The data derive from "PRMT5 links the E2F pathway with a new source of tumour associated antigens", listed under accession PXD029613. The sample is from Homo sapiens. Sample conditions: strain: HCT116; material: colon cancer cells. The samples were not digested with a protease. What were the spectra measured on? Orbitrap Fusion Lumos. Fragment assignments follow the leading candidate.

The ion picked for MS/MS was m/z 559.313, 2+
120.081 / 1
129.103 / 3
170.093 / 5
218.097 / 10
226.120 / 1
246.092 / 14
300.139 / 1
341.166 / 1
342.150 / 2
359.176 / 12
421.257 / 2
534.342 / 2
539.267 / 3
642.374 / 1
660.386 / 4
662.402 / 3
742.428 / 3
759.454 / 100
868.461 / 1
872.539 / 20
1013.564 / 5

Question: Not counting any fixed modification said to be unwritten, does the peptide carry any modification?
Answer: None.

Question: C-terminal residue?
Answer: V = valine.

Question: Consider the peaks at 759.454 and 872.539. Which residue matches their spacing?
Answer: The gap is 113.085, which matches leucine or isoleucine (L/I), residue mass 113.084.

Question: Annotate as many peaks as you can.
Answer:
m/z 421.257: y_3 +FRV
m/z 534.342: y_4 +I
m/z 662.402: y_5 +Q
m/z 759.454: y_6 +P
m/z 872.539: y_7 +L
m/z 246.092: b_2 +NM
m/z 359.176: b_3 +L
m/z 742.428: y_6-NH3
m/z 341.166: b_3-H2O
m/z 342.150: b_3-NH3
m/z 218.097: a_2
m/z 226.120: internal PQ
m/z 642.374: internal PQIFR
m/z 120.081: immonium F

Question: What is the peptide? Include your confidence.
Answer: NMLPQIFRV
Chance of being right: 99%

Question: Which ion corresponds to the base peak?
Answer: m/z 759.454 is labelled y_6, which refers to the last 6 residues (PQIFRV), charge 1+.

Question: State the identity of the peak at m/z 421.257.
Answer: The peak at m/z 421.257 is y_3: the last 3 residues (FRV), charge 1+.

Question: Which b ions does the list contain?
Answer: b2 and b3.

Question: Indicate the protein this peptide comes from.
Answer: Ferry endosomal RAB5 effector complex subunit 3 (FERRY3, Q9NQ89), residues 534 to 542.